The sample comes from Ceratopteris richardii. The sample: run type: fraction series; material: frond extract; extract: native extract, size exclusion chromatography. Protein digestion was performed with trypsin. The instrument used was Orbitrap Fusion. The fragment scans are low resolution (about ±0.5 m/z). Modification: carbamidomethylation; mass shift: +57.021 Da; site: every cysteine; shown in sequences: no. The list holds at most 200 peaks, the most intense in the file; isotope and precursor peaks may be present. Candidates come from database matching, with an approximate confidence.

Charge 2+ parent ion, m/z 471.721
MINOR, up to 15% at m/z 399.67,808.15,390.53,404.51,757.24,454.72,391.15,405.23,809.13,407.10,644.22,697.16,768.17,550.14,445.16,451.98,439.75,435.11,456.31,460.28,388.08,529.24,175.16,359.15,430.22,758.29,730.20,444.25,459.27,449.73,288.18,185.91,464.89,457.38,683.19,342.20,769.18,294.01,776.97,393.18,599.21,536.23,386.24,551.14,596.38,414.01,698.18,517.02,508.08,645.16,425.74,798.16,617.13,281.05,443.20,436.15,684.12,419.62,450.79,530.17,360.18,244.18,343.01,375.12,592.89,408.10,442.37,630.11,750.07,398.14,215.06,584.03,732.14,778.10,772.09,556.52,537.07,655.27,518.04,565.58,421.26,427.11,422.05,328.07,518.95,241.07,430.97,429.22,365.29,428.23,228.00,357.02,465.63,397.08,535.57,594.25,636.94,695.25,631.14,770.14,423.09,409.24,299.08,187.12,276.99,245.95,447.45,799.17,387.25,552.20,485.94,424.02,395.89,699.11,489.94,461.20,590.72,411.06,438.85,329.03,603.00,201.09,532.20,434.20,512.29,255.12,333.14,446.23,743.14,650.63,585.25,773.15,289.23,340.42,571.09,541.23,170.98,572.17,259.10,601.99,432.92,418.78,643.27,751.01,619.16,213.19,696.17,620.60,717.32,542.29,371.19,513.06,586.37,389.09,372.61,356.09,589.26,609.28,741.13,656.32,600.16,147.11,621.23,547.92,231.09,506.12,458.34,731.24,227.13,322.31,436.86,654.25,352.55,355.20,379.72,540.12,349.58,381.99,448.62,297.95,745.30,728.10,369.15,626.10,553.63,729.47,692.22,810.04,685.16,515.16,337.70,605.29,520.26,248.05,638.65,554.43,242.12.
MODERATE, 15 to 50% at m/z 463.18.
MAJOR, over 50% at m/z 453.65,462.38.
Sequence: GSTM[Oxidation]DFLR
Conf.: 0.99
Mods: oxidation on M4
Cleavages seen: 6 of 7
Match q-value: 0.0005
Precursor neutral mass: 941.427 Da
Residues whose order the peaks leave open: G1-S2
Peak labels: 175.16: y1, 288.18: y2, 435.11: y3, 550.14: y4, 697.16: y5, 399.67: y6²⁺, 768.17: b7, 390.53: y6-H2O²⁺, 462.38: p-H2O²⁺, 551.14: y4 13C, 698.18: y5 13C, 769.18: b7 13C